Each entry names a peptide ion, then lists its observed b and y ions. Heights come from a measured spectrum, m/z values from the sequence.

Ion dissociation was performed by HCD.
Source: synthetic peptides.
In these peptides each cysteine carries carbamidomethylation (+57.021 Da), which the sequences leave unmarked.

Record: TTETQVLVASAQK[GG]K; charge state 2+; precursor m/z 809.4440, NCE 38
147.113	11 y1
203.103	35 b2
332.145	18 b3
389.251	100 y2
433.193	16 b4
517.309	17 y3
561.251	11 b5
588.346	25 y4
660.320	12 b6
675.378	40 y5
746.416	50 y6
845.484	34 y7
958.568	33 y8
1057.636	16 y9
1286.743	3 y11

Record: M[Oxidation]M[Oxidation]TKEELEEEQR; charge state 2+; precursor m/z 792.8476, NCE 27
175.119	22 y1
295.078	56 b2
303.178	67 y2
396.126	22 b3
432.220	33 y3
524.221	11 b4
561.263	44 y4
645.812	33 y10++
653.263	22 b5
690.305	44 y5
719.330	22 y11++
782.306	22 b6
803.389	56 y6
895.390	11 b7
932.432	67 y7
1024.433	11 b8
1061.475	100 y8
1189.570	33 y9
1282.518	22 b10
1290.617	56 y10

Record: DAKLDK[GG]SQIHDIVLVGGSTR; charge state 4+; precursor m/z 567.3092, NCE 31
175.119	2 y1
239.124	1 y5++
276.167	2 y2
288.659	7 y6++
315.166	1 b3
363.199	4 y3
420.220	15 y4
428.250	3 b4
455.897	1 b11+++
477.242	100 y5
493.591	2 b12+++
526.614	1 b13+++
543.277	2 b5
576.310	28 y6
577.320	8 y11++
625.828	3 b10++
683.341	21 b11++
689.394	9 y7
739.884	35 b12++
785.415	1 b6
788.462	2 y8
789.418	57 b13++
845.960	29 b14++
895.494	1 b15++
1113.590	1 b9

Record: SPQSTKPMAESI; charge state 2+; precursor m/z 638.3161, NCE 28
132.102	31 y1
185.092	29 b2
219.134	100 y2
313.151	15 b3
400.183	9 b4
501.230	10 b5
529.253	25 b10++
546.274	11 y10++
572.769	43 b11++
594.800	45 y11++
629.325	66 b6
647.307	34 y6
775.402	24 y7
857.419	9 b8
876.450	20 y8
928.456	25 b9
963.482	54 y9
1057.498	61 b10
1091.540	24 y10
1144.530	22 b11

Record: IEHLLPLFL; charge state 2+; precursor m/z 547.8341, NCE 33
132.102	58 y1
279.170	85 y2
352.211	32 b6++
380.193	72 b3
489.307	11 y4
493.277	68 b4
606.361	100 b5
703.414	38 b6
816.498	86 b7
963.566	24 b8

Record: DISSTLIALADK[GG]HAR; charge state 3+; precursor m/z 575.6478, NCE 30
175.119	4 y1
229.118	24 b2
246.156	3 y2
313.180	2 y4++
316.150	4 b3
383.215	5 y3
406.212	2 y6++
462.754	4 y7++
498.273	11 y8++
554.815	15 y9++
611.357	13 y10++
625.353	8 y4
661.881	12 y11++
705.397	15 y12++
740.380	16 y5
748.913	100 y13++
811.417	26 y6
924.501	21 y7
995.538	39 y8
1108.622	12 y9
1221.706	1 y10

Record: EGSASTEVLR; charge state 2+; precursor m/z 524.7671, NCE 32
175.119	15 y1
187.071	7 b2
274.103	8 b3
288.203	17 y2
309.184	2 y5++
345.140	1 b4
352.701	1 y6++
387.271	21 y3
516.314	32 y4
617.362	66 y5
704.394	100 y6
775.431	26 y7
862.463	18 y8
919.484	8 y9

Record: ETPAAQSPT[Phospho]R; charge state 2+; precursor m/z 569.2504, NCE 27
231.098	9 b2
399.187	3 b4
453.186	5 y3
454.205	100 y8++
504.729	3 y9++
540.218	17 y4
668.276	7 y5
739.313	13 y6
810.351	5 y7
907.403	31 y8

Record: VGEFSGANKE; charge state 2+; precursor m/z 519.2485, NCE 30
148.060	29 y1
157.097	63 b2
276.155	19 y2
286.140	67 b3
303.148	7 y6++
376.682	6 y7++
390.198	19 y3
433.208	11 b4
441.204	10 y8++
461.235	10 y4
469.714	3 y9++
518.257	44 y5
520.240	4 b5
605.289	89 y6
752.357	73 y7
762.342	10 b8
881.400	28 y8
938.421	100 y9

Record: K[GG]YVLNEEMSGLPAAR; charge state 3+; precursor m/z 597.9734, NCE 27
136.074	2 immonium Y
175.119	4 y1
207.627	18 y4++
246.156	1 y2
264.169	2 y5++
317.193	4 y3
366.706	1 b5++
401.716	3 y8++
406.208	3 b2
414.246	100 y4
431.227	7 b6++
495.748	7 b7++
505.277	11 b3
527.330	12 y5
561.268	2 b8++
584.352	53 y6
604.784	2 b9++
618.361	13 b4
633.295	2 b10++
671.383	86 y7
732.404	15 b5
802.424	47 y8
861.446	24 b6
931.467	6 y9
990.489	43 b7
1060.509	1 y10
1121.530	6 b8
1265.583	10 b10
1378.667	2 b11

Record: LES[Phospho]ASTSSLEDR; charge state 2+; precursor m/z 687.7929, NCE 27
175.119	16 y1
243.134	49 b2
290.146	19 y2
410.132	13 b3
419.188	15 y3
532.273	16 y4
568.201	4 b5
619.305	34 y5
706.337	57 y6
807.384	63 y7
894.416	100 y8
965.453	29 y9
1132.452	46 y10

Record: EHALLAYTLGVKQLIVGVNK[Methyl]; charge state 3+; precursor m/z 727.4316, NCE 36
161.128	11 y1
267.109	100 b2
275.171	32 y2
338.146	81 b3
374.240	4 y3
431.261	45 y4
451.230	17 b4
506.829	11 y9++
530.330	51 y5
564.314	13 b5
584.874	6 y11++
635.351	17 b6
641.416	10 y12++
643.414	38 y6
691.940	13 y13++
756.498	48 y7
773.472	19 y14++
798.414	12 b7
808.990	31 y15++
865.532	35 y16++
884.556	56 y8
899.462	11 b8
922.074	17 y17++
957.593	26 y18++
1012.651	46 y9
1069.568	4 b10
1111.720	11 y10
1168.741	39 y11
1281.825	17 y12
1382.873	17 y13